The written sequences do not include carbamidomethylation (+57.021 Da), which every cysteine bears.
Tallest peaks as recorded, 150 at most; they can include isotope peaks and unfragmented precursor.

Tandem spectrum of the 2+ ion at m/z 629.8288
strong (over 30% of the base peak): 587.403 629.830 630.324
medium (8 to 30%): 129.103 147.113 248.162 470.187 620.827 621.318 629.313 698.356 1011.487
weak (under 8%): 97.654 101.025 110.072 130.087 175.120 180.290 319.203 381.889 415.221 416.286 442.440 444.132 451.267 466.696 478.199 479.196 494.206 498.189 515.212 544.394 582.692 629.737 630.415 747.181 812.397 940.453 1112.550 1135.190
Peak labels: parent++ at 629.830, y1 at 147.113, b9 at 1011.487, y2 at 248.162, b6 at 698.356, parent-H2O++ at 620.827, y1-H2O at 129.103, parent-NH3++ at 621.318, b8 at 940.453, b10 at 1112.550, b7 at 812.397, y1-NH3 at 130.087, y3 at 319.203
Top candidate: ANQRLDNQATK
Conf.: 99%
Mods: none; Precursor error: +0.4 ppm; Cleavages seen: 5 of 10; From protein: Major outer membrane lipoprotein Lpp (lpp, A0A094ZLD6); Residues: 65-75; Taxon: Enterobacter cloacae; Precursor neutral mass: 1257.643 Da; Order not fixed by the main ion series: A1-D6

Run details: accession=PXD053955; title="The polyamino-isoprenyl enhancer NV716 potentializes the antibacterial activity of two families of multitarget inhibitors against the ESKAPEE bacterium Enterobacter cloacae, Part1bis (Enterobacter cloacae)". Sample: Enterobacter cloacae. Sample details: strain: ATCC 23355; material: cell lysate; extract: streptavidin enrichment of click-labelled proteins. Protease used: trypsin. Measurements were performed with Q Exactive Plus as the instrument. Processing: isotope clusters collapsed and converted to charge 1; other peaks left as measured.